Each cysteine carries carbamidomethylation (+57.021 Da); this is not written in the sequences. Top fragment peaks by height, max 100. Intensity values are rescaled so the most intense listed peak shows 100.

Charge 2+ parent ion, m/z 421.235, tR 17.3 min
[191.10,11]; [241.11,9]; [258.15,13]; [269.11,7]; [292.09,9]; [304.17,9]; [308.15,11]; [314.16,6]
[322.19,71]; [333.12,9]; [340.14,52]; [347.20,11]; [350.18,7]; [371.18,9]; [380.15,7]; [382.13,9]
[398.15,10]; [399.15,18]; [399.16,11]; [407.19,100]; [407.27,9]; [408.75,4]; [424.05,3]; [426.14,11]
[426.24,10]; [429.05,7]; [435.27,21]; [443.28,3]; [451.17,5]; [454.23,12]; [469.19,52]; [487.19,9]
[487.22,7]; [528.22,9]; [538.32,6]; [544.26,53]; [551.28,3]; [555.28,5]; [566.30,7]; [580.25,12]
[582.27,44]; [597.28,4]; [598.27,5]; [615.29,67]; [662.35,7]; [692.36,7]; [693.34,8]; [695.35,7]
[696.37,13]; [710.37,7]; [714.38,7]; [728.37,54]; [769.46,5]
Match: LLAHMEK
Estimated probability: 0.99
Chemical formula: C37H64N10O10S
Monoisotopic mass: 840.4528 Da
Explained intensity: 60%
Cleavages seen: 6 of 6
From protein: Cyclohexanone monooxygenase (CCNA_01410, A0A0H3C9A6)
Precursor neutral mass: 840.455 Da
Peak labels:
308.15: y5²⁺
322.19: internal-LAH
340.14: internal-AHM
398.15: internal-HME
407.19: y3
435.27: b4
469.19: internal-AHME
538.32: a5
544.26: y4
566.30: b5
597.28: y5-H2O
598.27: y5-NH3
615.29: y5
695.35: b6
728.37: y6

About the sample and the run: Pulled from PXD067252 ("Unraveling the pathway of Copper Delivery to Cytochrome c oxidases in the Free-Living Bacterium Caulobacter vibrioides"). Biological source: Caulobacter vibrioides NA1000. Experimental condition: strain: NA1000; material: whole cells. The peptides result from digestion with trypsin. Instrument for these spectra: timsTOF Pro.